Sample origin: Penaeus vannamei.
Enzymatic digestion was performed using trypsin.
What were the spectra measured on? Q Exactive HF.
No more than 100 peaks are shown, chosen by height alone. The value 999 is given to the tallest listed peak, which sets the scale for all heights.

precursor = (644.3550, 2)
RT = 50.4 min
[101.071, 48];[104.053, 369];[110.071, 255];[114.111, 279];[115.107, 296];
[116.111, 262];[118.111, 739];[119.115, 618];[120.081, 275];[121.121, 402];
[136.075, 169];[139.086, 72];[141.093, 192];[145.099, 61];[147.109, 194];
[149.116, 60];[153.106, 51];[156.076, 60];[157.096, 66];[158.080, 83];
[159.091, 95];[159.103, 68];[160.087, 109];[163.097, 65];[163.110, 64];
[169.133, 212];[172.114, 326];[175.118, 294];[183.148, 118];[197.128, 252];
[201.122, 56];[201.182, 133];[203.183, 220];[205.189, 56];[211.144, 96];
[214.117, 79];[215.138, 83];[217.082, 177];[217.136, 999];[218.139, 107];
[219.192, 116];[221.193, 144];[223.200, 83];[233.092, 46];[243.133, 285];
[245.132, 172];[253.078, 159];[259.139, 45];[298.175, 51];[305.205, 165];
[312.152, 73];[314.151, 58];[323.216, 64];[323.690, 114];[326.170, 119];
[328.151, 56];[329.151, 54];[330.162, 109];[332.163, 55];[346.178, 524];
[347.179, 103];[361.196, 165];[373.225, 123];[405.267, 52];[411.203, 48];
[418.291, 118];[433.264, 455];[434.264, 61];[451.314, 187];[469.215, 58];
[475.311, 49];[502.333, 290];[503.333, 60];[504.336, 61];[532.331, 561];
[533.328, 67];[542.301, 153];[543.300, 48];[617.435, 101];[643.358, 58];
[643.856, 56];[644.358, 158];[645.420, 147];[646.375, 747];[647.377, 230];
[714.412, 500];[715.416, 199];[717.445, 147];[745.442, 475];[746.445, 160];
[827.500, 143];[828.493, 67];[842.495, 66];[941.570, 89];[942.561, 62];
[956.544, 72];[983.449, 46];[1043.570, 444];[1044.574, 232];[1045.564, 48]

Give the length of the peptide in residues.
Its length is 11 residues.

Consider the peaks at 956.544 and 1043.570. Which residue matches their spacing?
The two peaks differ by 87.026; this matches serine (S), residue mass 87.032.

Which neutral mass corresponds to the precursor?
The expression (m/z − 1.00728) × 2 evaluates to 1286.695 Da.

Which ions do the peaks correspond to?
217.136 is a2; 118.111 is reporter; 119.115 is reporter; 714.412 is y6; 1043.570 is y9; 121.121 is reporter; 104.053 is imm(M); 115.107 is reporter; 175.118 is y1; 502.333 is y4; 114.111 is reporter; 116.111 is reporter; 1044.574 is y9 13C; 715.416 is y6 13C; 245.132 is b2; 827.500 is y7; 326.170 is int. LPD; 330.162 is int. ISE; 218.139 is a2 13C; 312.152 is int. ISE-H2O; 956.544 is y8; 503.333 is y4 13C; 314.151 is b3-H2O; 332.163 is b3; 259.139 is y2-NH3

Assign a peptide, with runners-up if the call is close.
- MISELPDLLTR: 0.99

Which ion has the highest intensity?
Identity of m/z 217.136: a2 - the first 2 residues (MI), charge 1+, minus CO.

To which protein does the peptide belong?
ALG-2 interacting protein x (C7M84_005137, A0A3R7PT21), residues 438 to 448.